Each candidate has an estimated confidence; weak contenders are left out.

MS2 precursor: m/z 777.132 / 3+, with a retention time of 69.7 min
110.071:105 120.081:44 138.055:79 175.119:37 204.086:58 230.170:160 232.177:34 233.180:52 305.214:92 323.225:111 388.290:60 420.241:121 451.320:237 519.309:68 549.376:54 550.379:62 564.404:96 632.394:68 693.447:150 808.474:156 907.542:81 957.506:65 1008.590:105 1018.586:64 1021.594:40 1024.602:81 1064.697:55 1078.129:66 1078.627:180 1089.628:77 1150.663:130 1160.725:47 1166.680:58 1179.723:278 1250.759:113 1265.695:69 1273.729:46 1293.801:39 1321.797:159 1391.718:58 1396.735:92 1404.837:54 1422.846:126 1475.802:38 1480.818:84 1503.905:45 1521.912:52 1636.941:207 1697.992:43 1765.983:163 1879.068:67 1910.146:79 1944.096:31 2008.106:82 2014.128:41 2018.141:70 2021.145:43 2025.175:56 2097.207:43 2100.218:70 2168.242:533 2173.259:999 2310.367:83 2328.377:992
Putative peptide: (+304.21)-DVLK(+304.21)N(+0.98)AATVDELK(+304.21)
Confidence: 0.99
Mods: a TMTpro tag on the N-terminus, a TMTpro tag on K4, deamidation on N5 and a TMTpro tag on K13
Molecular formula: C85[13C]21H180N18[15N]6O32
Calculated mass: 2328.3722 Da
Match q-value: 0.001
Protein: SH3-containing GRB2-like protein 3-interacting protein 1 (Sgip1, P0DJJ3)
Residues: 128-140
Taxon: Rattus norvegicus
Neutral mass: 2328.374 Da
Order not fixed by the main ion series: none
Peak identities:
451.320	y1
564.404	y2
693.447	y3
808.474	y4
907.542	y5
1008.590	y6
1150.663	y8
1265.695	y9
1697.992	y10
1910.146	y12
420.241	b1
519.309	b2
632.394	b3
1064.697	b4
1179.723	b5
1250.759	b6
1321.797	b7
1422.846	b8
1521.912	b9
1636.941	b10
1765.983	b11
1879.068	b12
1404.837	b8-H2O
1503.905	b9-H2O
1293.801	a7
305.214	cleaved tag

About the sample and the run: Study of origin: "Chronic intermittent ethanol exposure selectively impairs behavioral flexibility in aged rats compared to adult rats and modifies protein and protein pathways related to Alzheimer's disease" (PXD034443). The biological material was derived from Rattus norvegicus. Protein cleavage by trypsin. Acquired on Q Exactive HF.